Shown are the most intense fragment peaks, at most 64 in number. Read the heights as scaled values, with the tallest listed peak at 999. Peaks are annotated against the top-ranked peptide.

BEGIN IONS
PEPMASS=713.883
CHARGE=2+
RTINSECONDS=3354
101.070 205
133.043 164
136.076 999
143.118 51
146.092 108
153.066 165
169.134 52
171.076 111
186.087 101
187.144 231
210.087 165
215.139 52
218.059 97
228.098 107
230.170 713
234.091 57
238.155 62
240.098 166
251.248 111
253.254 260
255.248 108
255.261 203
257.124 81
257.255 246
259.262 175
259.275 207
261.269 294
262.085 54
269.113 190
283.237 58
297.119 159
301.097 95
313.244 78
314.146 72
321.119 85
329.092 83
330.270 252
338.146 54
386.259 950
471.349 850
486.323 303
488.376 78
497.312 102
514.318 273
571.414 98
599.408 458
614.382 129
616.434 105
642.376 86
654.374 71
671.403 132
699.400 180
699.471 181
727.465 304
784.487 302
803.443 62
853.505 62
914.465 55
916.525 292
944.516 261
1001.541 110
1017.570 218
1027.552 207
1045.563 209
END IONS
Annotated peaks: y2 = 269.11, b2 = 471.35, b3 = 599.41, b4 = 727.47, b5 = 784.49, b6 = 944.52, b7 = 1045.56, b7-H2O = 1027.55, a3 = 571.41, a4 = 699.47, a6 = 916.53, a7 = 1017.57, QQG internal = 314.15, K(+229.16)QQ internal = 614.38, K(+229.16)QQG internal = 671.40, imm Q = 101.07, imm C(cam) = 133.04, imm Y = 136.08, cleaved tag = 230.17
Matches:
#1 IK(+229.16)QQGC(+57.02)TIYS	0.99
Modifications: a TMT 6/10/11-plex tag on K2 and carbamidomethylation on C6 | Elemental formula: C59[13C]4H104N15[15N]O19S | Bond coverage: 7 of 9 | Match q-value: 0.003

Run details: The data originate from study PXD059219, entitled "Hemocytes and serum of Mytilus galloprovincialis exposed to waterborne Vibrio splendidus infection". Taxon: Mytilus galloprovincialis. The sample: run type: fraction series; material: hemocytes; tmt mix: 5 control and 5 Vibrio splendidus infected pools; fraction: high pH fraction 3. Proteolytic enzyme: trypsin. Spectra from LTQ Orbitrap Elite.